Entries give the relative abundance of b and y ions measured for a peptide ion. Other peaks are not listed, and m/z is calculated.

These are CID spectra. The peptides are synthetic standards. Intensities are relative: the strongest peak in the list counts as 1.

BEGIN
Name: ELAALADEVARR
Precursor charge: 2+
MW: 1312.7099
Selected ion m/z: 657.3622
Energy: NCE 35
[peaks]
243.134 <0.02> b2
314.171 <0.07> b3
385.208 <0.17> b4
402.257 <0.02> y3
408.720 <0.10> y7^2+
465.262 <0.07> y8^2+
498.292 <0.10> b5
501.326 <0.24> y4
536.299 <0.19> y10^2+
569.329 <0.10> b6
570.306 <0.10> b11^2+
592.841 <0.45> y11^2+
630.368 <1.00> y5
684.356 <0.17> b7
745.395 <0.05> y6
816.432 <0.07> y7
912.467 <0.14> b9
983.504 <0.10> b10
1139.605 <0.17> b11
END

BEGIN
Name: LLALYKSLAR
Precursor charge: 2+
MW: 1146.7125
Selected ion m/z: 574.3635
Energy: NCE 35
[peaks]
175.119 <0.03> y1
227.175 <0.21> b2
246.156 <0.02> y2
298.213 <0.27> b3
359.240 <0.05> y3
369.219 <0.05> y6^2+
411.297 <0.06> b4
425.761 <0.10> y7^2+
446.272 <0.35> y4
461.279 <1.00> y8^2+
517.821 <0.27> y9^2+
702.455 <0.02> b6
737.430 <0.60> y6
789.487 <0.02> b7
850.515 <0.21> y7
902.571 <0.02> b8
921.552 <0.37> y8
973.608 <0.03> b9
END

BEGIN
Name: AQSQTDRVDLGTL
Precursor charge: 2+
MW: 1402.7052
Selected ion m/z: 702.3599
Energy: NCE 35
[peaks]
233.150 <0.05> y2
290.171 <0.08> y3
387.229 <0.05> y7^2+
403.255 <0.06> y4
415.194 <0.01> b4
501.236 <0.05> b9^2+
516.241 <0.02> b5
518.282 <0.08> y5
557.778 <0.14> b10^2+
559.296 <0.01> y10^2+
586.289 <0.14> b11^2+
602.812 <0.05> y11^2+
617.350 <0.06> y6
631.268 <0.04> b6
636.813 <1.00> b12^2+
666.841 <0.03> y12^2+
773.452 <0.05> y7
787.369 <0.09> b7
886.438 <0.27> b8
888.479 <0.06> y8
989.526 <0.09> y9
1001.465 <0.38> b9
1114.549 <0.57> b10
1117.585 <0.05> y10
1171.570 <0.17> b11
1204.617 <0.18> y11
END

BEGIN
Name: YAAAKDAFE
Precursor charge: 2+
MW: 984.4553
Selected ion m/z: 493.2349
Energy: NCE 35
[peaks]
148.060 <0.11> y1
235.108 <0.46> b2
295.129 <0.09> y2
306.145 <0.12> b3
346.174 <0.02> b7^2+
376.185 <0.02> y7^2+
377.182 <0.07> b4
411.703 <0.07> y8^2+
419.708 <0.05> b8^2+
481.193 <0.08> y4
609.288 <0.14> y5
620.304 <0.01> b6
680.325 <0.22> y6
691.341 <0.08> b7
751.362 <1.00> y7
822.399 <0.07> y8
838.409 <0.30> b8
END